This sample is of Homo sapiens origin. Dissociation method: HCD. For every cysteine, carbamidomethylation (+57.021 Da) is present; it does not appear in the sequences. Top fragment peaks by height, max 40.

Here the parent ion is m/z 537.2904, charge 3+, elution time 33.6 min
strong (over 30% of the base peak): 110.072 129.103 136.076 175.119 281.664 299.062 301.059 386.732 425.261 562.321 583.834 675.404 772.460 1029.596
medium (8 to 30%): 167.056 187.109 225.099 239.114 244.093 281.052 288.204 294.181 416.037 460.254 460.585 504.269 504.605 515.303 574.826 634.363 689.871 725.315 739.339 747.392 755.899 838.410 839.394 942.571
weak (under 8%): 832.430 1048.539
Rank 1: VDQTHSGLPLHHIR (confidence 99%)
Chemical formula: C70H112N24O20 | Theoretical neutral mass: 1608.8485 Da | Precursor mass error: +0.6 ppm | Matched intensity: 70% | Bond coverage: 12 of 13
Assignments:
ion	m/z
Imm-H	110.072
y1	175.119
a2	187.109
int. HS	225.099
int. TH	239.114
int. DQ	244.093
y4 2+	281.664
y2	288.204
y6 2+	386.732
y3	425.261
y13 3+	504.269
y13 3+ 13C	504.605
y9 2+	515.303
y4	562.321
y10-H2O 2+	574.826
y10 2+	583.834
y11 2+	634.363
y5	675.404
y12-NH3 2+	689.871
b7	725.315
y13-NH3 2+	747.392
y13 2+	755.899
y6	772.460
b8	838.410
y8	942.571
y9	1029.596
b10	1048.539